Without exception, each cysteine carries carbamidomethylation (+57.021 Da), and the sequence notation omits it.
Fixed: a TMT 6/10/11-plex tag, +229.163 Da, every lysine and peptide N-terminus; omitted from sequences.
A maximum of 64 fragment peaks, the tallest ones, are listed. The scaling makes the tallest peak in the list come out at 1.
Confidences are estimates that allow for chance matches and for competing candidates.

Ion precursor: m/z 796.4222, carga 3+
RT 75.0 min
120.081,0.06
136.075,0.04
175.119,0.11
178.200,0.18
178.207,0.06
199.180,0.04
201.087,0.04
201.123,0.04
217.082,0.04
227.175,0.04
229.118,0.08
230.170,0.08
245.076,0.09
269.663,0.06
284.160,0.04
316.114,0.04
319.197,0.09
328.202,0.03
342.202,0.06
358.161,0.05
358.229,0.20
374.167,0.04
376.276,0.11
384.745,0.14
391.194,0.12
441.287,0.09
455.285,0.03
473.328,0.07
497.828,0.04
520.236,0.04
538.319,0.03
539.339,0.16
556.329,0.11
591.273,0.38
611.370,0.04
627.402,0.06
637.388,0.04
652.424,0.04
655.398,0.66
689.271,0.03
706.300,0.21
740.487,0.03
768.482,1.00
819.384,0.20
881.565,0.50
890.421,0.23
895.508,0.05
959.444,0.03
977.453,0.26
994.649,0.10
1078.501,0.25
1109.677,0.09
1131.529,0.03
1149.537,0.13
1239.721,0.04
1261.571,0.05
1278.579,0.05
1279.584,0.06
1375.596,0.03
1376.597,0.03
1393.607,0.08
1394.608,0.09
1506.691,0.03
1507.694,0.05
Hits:
* QPTVLILDEATSALDAESER - confident, 99%
Elemental formula: C99[13C]4H172N25[15N]O38 | Calculated monoisotopic mass: 2386.2430 Da | Matched intensity: 81% | Bonds covered: 18 of 19 | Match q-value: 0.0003 | Source protein: Mitochondrial potassium channel ATP-binding subunit (Abcb8, Q9CXJ4) | Protein positions: 611-630 | Taxon: Mus musculus | Precursor neutral mass: 2386.245 Da | Residues whose order the peaks leave open: S18-E19
Fragment assignments: 175.12 -> y1, 391.19 -> y3, 520.24 -> y4, 591.27 -> y5, 706.30 -> y6, 819.38 -> y7, 890.42 -> y8, 977.45 -> y9, 1078.50 -> y10, 1149.54 -> y11, 1278.58 -> y12, 1393.61 -> y13, 1506.69 -> y14, 358.23 -> b1, 455.29 -> b2, 556.33 -> b3, 655.40 -> b4, 768.48 -> b5, 881.57 -> b6, 994.65 -> b7, 1109.68 -> b8, 374.17 -> y3-NH3, 689.27 -> y6-NH3, 959.44 -> y9-H2O, 1131.53 -> y11-H2O, 1375.60 -> y13-H2O, 538.32 -> b3-H2O, 637.39 -> b4-H2O, 627.40 -> a4, 740.49 -> a5, 199.18 -> int LI-CO, 201.09 -> int EA, 201.12 -> int TV, 217.08 -> int ES, 227.18 -> int LI, 229.12 -> int LD, 245.08 -> int DE, 316.11 -> int DEA, 342.20 -> int ILD, 358.16 -> int LDE, 230.17 -> cleaved tag, 1279.58 -> y12 M+1, 1376.60 -> y13-H2O M+1, 1394.61 -> y13 M+1, 1507.69 -> y14 M+1

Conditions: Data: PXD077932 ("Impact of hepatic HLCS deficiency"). Sampled organism(s): Mus musculus. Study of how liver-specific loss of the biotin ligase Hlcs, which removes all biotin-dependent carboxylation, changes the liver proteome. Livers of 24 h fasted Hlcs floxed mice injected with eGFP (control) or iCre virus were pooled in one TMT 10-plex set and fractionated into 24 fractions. Sample details: run type: fraction series; material: liver; genotype: Hlcs floxed; time: 24 h fasted; tmt mix: eGFP-injected control and iCre-injected Hlcs liver knockout; fraction: 16. Peptides were produced with trypsin as the protease. The spectra come from Orbitrap Fusion Lumos, and fragmentation was by HCD.